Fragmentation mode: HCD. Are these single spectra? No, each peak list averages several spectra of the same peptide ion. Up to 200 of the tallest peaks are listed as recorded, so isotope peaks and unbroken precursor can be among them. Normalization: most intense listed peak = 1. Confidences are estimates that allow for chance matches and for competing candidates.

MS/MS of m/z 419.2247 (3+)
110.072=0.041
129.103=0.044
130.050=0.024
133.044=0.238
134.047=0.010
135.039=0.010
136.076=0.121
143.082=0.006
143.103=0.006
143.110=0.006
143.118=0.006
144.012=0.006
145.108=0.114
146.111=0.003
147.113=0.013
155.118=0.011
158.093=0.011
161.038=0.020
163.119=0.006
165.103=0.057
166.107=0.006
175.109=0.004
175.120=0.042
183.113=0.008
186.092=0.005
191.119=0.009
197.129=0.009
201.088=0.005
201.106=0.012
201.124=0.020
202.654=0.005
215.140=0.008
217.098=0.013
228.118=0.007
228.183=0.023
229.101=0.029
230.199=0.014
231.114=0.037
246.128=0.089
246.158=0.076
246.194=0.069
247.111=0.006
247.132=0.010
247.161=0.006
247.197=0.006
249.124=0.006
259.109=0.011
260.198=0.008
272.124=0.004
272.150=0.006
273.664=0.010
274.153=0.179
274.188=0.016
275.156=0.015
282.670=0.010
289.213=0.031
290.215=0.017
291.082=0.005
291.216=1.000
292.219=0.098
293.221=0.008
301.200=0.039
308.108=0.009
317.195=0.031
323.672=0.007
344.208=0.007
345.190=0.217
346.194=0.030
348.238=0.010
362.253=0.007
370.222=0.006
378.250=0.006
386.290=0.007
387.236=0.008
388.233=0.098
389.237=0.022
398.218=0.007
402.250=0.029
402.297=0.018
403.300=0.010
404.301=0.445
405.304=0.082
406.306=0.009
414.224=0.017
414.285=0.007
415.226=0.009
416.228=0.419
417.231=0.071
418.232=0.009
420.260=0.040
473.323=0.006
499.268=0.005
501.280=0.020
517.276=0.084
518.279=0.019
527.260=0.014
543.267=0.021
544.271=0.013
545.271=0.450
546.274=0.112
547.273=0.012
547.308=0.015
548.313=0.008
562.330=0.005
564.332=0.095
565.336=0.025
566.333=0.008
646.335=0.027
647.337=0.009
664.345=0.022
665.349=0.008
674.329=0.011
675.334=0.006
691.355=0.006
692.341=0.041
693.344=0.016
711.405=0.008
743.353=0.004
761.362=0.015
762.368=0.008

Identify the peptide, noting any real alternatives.
(+144.10)-EAAEFC(+57.02)IK(+144.10) (prob. 99%)

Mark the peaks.
133.044 (C(cam) immonium) | 134.047 (C(cam) immonium isotope) | 143.082 (AA internal) | 145.108 (tag ion) | 146.111 (tag ion isotope) | 201.088 (AE internal) | 202.654 (y2^2+) | 246.158 (a1) | 272.124 (AAE internal) | 274.153 (b1) | 274.188 (y1-17) | 275.156 (b1 isotope) | 282.670 (y3^2+) | 291.216 (y1) | 292.219 (y1 isotope) | 293.221 (y1 2nd isotope) | 308.108 (FC(+57.02) internal) | 317.195 (a2) | 345.190 (b2) | 346.194 (b2 isotope) | 386.290 (y2-18) | 388.233 (a3) | 389.237 (a3 isotope) | 398.218 (b3-18) | 404.301 (y2) | 405.304 (y2 isotope) | 406.306 (y2 2nd isotope) | 416.228 (b3) | 417.231 (b3 isotope) | 418.232 (b3 2nd isotope) | 517.276 (a4) | 518.279 (a4 isotope) | 527.260 (b4-18) | 545.271 (b4) | 546.274 (b4 isotope) | 547.273 (b4 2nd isotope) | 547.308 (y3-17) | 548.313 (y3-17 isotope) | 564.332 (y3) | 565.336 (y3 isotope) | 566.333 (y3 2nd isotope) | 664.345 (a5) | 665.349 (a5 isotope) | 674.329 (b5-18) | 675.334 (b5-18 isotope) | 692.341 (b5) | 693.344 (b5 isotope) | 711.405 (y4)

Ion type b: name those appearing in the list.
b1, b2, b3, b4 and b5.